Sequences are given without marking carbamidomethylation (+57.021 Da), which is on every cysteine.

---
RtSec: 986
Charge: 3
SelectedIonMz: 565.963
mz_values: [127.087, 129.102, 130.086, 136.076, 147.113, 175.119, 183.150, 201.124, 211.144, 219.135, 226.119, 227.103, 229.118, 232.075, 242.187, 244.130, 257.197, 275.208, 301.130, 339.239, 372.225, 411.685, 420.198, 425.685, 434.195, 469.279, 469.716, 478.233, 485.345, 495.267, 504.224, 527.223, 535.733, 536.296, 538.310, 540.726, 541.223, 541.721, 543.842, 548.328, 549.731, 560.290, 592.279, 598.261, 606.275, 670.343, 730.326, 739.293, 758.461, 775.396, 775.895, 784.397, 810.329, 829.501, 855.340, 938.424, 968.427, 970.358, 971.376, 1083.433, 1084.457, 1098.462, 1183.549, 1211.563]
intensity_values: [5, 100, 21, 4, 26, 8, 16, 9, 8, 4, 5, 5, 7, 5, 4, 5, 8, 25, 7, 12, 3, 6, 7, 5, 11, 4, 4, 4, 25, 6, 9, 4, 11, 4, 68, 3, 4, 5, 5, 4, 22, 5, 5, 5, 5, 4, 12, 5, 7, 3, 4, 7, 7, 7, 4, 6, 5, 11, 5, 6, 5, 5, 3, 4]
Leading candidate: KDLEEDHACIPIKK
How sure: confident
Also possible: nothing close
Calculated monoisotopic mass: 1694.8662 Da
Matched intensity: 56%
Cleavages seen: 10 of 13
Protein: Elongation factor 2 (EEF2, P13639)
Protein's organism: Homo sapiens
Observed mass: 1694.867 Da
Residues whose order the peaks leave open: E4-D6, P11-I12
Assigned peaks:
147.113: y1 +K
275.208: y2 +K
485.345: y4 +PI
758.461: y6 +CI
829.501: y7 +A
670.343: y11²⁺
784.397: y13²⁺ +DL
244.130: b2 +KD
730.326: b6
434.195: b7²⁺ +H
938.424: b8 +A
469.716: b8²⁺
1098.462: b9 +C
549.731: b9²⁺
606.275: b10²⁺ +I
775.396: b13²⁺ +PIK
129.102: y1-H2O
130.086: y1-NH3
257.197: y2-H2O
226.119: b2-H2O
227.103: b2-NH3
425.685: b7-NH3²⁺
540.726: b9-H2O²⁺
541.223: b9-NH3²⁺
560.290: parent-NH3³⁺
339.239: int(PIK)
541.721: b9-NH3²⁺+i
775.895: b13²⁺+i

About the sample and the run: The biological material was derived from Homo sapiens. Recorded for this sample: clinical group: histologically normal; time: adult; material: monocytes; extract: basic reversed-phase peptide fractionation; method: basic reversed-phase fractionation, LTQ Orbitrap Elite; fraction: 25. The peptide ions were fragmented by HCD.